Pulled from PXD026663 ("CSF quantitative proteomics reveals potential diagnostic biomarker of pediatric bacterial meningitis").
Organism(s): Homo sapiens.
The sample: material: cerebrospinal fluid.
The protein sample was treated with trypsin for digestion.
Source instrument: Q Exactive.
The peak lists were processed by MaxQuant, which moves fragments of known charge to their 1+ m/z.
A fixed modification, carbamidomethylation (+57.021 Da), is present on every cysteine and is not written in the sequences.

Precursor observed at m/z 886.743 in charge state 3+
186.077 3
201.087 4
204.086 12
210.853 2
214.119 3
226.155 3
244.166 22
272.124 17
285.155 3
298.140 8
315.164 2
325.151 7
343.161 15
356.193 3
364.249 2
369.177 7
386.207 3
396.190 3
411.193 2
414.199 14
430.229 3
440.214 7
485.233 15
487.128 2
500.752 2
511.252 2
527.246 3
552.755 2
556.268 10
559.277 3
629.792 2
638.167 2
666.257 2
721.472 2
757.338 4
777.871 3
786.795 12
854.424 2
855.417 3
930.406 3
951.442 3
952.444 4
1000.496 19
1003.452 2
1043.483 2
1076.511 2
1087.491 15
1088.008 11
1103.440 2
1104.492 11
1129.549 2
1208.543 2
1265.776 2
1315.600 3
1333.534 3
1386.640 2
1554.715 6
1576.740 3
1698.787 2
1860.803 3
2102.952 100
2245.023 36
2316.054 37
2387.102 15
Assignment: AAEAAAAPAESAAPAAGEEPSKEEGEPK, carrying a sodium ion in place of a proton (+21.982 Da) at an undetermined site (0.90)
Species: Homo sapiens; Neutral mass: 2657.207 Da
What each peak is:
201.087,int(AE)
214.119,int(AAA)
226.155,y2-18
244.166,y2
272.124,b3
285.155,int(AAAA)
315.164,a4
325.151,b4-18
343.161,b4
396.190,b5-18
414.199,b5
430.229,y4
485.233,b6
500.752,y9(2+)
556.268,b7
559.277,y5
629.792,y11(2+)
777.871,y15(2+)
1000.496,y9
1003.452,y20(2+)
1087.491,y22(2+)
1104.492,b13
1129.549,y10
1315.600,y12
1386.640,y13
1554.715,y15
2102.952,y21
2245.023,y23
2316.054,y24
2387.102,y25